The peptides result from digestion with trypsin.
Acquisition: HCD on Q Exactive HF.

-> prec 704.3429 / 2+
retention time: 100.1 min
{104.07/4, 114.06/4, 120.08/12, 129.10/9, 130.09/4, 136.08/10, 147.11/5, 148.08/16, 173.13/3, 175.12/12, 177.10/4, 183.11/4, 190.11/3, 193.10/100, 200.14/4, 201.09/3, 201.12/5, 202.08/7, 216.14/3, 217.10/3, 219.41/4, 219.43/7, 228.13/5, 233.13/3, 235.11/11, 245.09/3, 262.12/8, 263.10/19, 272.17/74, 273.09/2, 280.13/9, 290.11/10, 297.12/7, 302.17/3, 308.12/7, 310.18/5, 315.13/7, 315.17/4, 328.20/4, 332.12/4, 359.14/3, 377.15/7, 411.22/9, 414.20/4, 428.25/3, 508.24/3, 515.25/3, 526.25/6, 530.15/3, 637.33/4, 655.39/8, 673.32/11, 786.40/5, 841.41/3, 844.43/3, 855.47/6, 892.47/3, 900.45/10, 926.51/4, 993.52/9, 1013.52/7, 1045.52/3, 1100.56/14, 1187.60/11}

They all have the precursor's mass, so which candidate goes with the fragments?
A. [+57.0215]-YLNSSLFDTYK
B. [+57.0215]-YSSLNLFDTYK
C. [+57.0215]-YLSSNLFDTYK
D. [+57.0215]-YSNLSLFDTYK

The answer is B.

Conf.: very likely, 85%
Identified fragments: 193.10 a1; 263.10 internal FD; 1100.56 y9; 120.08 Imm-F; 235.11 internal FD-CO; 1187.60 y10; 673.32 y5; 900.45 y7; 290.11 b2-H2O; 136.08 Imm-Y; 411.22 y3; 280.13 a2; 129.10 y1-H2O; 308.12 b2; 377.15 b3-H2O; 1013.52 y8; 526.25 y4; 228.13 internal LN; 786.40 y6; 147.11 y1; 310.18 y2; 201.12 internal SL; 130.09 y1-NH3; 200.14 internal LN-CO; 315.17 internal SLN; 183.11 internal SL-H2O; 508.24 b4; 173.13 internal SL-CO